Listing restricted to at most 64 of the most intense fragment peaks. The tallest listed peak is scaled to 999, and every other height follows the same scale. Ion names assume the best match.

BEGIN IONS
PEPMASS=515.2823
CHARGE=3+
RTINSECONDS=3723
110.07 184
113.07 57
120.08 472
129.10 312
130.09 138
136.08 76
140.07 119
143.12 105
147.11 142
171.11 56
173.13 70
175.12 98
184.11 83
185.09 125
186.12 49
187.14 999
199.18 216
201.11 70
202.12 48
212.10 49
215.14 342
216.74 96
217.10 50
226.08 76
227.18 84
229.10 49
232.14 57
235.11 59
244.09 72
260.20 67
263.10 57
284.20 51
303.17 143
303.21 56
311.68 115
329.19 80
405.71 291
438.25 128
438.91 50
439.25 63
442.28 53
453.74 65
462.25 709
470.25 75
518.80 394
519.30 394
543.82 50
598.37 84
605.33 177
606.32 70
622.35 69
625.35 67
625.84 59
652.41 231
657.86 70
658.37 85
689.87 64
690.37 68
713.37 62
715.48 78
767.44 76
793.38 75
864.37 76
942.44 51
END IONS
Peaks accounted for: y3++ 187.14, y1-H2O 129.10, immonium H 110.07, y1 147.11, y1-NH3 130.09, y7 715.48, immonium Y 136.08, y12++ 657.86, y2 260.20, y12+++ isotope 439.25, y12+++ 438.91, y10++ 543.82, b2-H2O 212.10, a2 202.12
Candidates, best first:
#1 QTPMYAHSIAALLK (90%)
Mods: none
Calculated mass: 1542.8228 Da
Precursor error: +1.4 ppm
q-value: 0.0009
Organism: Mus musculus
Measured neutral mass: 1542.825 Da

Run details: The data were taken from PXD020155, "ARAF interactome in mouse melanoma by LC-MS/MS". Sample: Mus musculus. The peptides result from digestion with trypsin. MS/MS on Q Exactive HF-X, fragmentation by HCD.